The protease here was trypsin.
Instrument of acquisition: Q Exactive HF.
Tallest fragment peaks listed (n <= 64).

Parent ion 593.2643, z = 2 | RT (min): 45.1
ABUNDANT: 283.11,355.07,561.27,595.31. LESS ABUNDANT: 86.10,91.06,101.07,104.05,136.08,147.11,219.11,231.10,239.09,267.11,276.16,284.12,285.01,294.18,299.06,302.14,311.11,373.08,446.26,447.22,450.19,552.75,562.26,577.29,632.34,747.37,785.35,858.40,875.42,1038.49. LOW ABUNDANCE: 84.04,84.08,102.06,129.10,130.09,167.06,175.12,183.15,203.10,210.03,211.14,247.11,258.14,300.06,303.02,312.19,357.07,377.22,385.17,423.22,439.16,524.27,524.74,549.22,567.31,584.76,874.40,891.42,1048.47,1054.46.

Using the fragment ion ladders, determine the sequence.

The precursor's neutral mass is 1184.514 Da, given m/z 593.2643 and charge 2+.

y series, reading in from the C-terminus, initial value water plus a proton (19.018):
y1 147.11: +128.09 = K
y2 276.16: +129.05 = E
y4 446.26: +170.10 = perhaps A + V, or G + L/I (order unknown)
y5 632.34: +186.08 = W
y6 747.37: +115.03 = D
y7 875.42: +128.05 = Q
y8 1038.49: +163.07 = Y
Final y -> MH+: 147.03 = M(+15.99)

b ladder, starting at 1.007 for a proton, read from the N-terminus:
b2 311.11: +310.10 = perhaps M(+15.99) + Y (order unknown)
b3 439.16: +128.05 = Q

Result: M(ox)YQDW(170.10 Da)EK, incomplete where a mass is shown.

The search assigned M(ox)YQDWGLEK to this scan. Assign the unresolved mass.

- GL: calculated 170.106, observed 170.10
Peptide mass: 1184.517 Da (calculated).

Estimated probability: 0.99
Explained peaks:
  283.11 a2
  561.27 precursor-CH4SO²⁺
  875.42 y7
  747.37 y6
  632.34 y5
  446.26 y4
  147.11 y1
  858.40 y7-NH3
  86.10 imm(L/I)
  311.11 b2
  101.07 imm(Q)
  104.05 imm(M)
  276.16 y2
  1038.49 y8
  136.08 imm(Y)
  258.14 y2-H2O
  129.10 y1-H2O
  84.04 imm(E-H2O)
  130.09 y1-NH3
  84.08 imm(K-NH3)
  439.16 b3
  247.11 b2-CH4SO
  102.06 imm(E)